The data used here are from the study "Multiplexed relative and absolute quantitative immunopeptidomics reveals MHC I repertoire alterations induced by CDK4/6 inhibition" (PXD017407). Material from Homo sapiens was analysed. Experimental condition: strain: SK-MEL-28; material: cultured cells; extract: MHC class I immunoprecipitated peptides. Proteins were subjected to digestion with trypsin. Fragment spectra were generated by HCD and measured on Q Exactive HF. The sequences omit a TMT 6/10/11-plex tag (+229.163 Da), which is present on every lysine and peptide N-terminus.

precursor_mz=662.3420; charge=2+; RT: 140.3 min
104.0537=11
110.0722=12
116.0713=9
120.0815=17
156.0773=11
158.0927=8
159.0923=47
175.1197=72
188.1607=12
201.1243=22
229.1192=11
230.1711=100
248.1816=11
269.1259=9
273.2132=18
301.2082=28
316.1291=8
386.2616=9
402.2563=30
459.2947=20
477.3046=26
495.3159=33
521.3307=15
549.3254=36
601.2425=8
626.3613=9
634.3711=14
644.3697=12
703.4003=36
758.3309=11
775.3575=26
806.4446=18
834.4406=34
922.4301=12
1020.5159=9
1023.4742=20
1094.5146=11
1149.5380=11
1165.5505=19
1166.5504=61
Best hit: ATFPGMWER 99%
PTMs: only the fixed ones
Chemical formula: C58[13C]4H91N14[15N]O15S
Monoisotopic mass: 1322.6644 Da
Mass error: +3.8 ppm
Intensity explained: 64%
Cleavages seen: 7 of 8
Protein match: Kynurenine--oxoglutarate transaminase 3 (KYAT3, Q6YP21)
Taxon: Homo sapiens
Neutral mass: 1322.669 Da
Peptide ends: one end was not made by the enzyme
Ions assigned: 104.0537: imm M, 120.0815: imm F, 158.0927: y1-NH3, 159.0923: imm W, 175.1197: y1, 230.1711: tag ion, 273.2132: a1, 301.2082: b1, 316.1291: int WE, 402.2563: b2, 521.3307: a3, 549.3254: b3, 601.2425: int PGMWE, 703.4003: b5, 758.3309: y6-NH3, 775.3575: y6, 806.4446: a6, 834.4406: b6, 922.4301: y7, 1020.5159: b7, 1023.4742: y8